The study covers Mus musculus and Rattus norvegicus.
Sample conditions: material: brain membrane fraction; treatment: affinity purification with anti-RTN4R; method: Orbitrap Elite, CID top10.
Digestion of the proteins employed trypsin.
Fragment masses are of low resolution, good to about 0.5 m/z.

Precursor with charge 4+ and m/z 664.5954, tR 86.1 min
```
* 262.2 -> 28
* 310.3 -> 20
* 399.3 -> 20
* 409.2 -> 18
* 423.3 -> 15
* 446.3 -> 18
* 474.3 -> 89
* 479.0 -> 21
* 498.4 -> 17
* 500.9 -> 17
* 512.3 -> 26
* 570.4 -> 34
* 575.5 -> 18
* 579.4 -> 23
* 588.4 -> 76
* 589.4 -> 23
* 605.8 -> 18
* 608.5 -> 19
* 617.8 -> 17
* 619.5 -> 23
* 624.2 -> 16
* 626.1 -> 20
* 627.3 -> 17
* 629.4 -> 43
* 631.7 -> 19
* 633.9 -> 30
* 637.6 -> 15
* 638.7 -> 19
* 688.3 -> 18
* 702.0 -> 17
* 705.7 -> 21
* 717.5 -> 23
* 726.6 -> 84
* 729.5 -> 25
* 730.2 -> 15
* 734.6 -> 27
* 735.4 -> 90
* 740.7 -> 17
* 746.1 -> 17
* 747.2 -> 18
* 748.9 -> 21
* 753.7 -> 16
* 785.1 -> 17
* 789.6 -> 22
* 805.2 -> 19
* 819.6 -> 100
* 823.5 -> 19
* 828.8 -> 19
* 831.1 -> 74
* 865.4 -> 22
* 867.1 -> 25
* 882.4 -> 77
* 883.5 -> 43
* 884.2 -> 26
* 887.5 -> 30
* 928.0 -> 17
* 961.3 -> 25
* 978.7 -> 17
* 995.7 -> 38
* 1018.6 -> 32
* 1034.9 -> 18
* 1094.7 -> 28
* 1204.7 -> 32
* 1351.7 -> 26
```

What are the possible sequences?
* AVDLLNYTQWFPIVIFFNPDSR - almost certain, 99%

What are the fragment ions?
262.2 y2+
399.3 b4+
474.3 y4+
498.4 y8++
512.3 b5+
588.4 y5+
589.4 y5+ isotope
726.6 y12++
735.4 y6+
789.6 b7+
819.6 y13++
831.1 b14++
865.4 y7-NH3+
882.4 y7+
887.5 b15++
961.3 b16++
995.7 y8+
1018.6 b9+
1034.9 b17++
1094.7 y9+
1204.7 b10+
1351.7 b11+

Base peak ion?
The signal at m/z 819.6 is annotated y13++: the last 13 residues (WFPIVIFFNPDSR), charge 2+.